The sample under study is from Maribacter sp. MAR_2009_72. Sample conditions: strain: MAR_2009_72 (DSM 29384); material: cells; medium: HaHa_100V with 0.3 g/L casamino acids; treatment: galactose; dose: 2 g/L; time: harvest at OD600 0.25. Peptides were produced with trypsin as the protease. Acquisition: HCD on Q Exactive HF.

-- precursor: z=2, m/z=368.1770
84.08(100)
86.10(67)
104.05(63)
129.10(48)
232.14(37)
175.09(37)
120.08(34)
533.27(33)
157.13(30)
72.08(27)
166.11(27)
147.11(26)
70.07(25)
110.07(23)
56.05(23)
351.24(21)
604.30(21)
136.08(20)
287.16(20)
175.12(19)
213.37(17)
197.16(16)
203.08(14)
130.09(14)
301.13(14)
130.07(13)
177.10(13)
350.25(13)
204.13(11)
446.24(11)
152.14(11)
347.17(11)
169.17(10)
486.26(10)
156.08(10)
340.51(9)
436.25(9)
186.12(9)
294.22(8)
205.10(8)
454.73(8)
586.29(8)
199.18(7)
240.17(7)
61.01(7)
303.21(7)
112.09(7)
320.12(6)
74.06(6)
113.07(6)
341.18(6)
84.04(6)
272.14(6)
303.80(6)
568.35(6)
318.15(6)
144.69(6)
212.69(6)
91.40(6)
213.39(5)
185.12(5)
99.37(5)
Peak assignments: y1 (175.12) | y2 (232.14) | y3 (347.17) | y4 (446.24) | y5 (533.27) | y6 (604.30) | b2 (203.08) | y6-H2O (586.29) | a2 (175.09) | Imm-V (72.08) | Imm-M (104.05) | Imm-R-NH3 (112.09)
ID: MASVN[+0.9840]GR (99%)
Modifications: deamidation on N5; Chemical formula: C28H50N10O11S; Calculated monoisotopic mass: 734.3381 Da; Precursor mass error: +1.8 ppm; Intensity explained: 27%; Cleavages seen: 6 of 6; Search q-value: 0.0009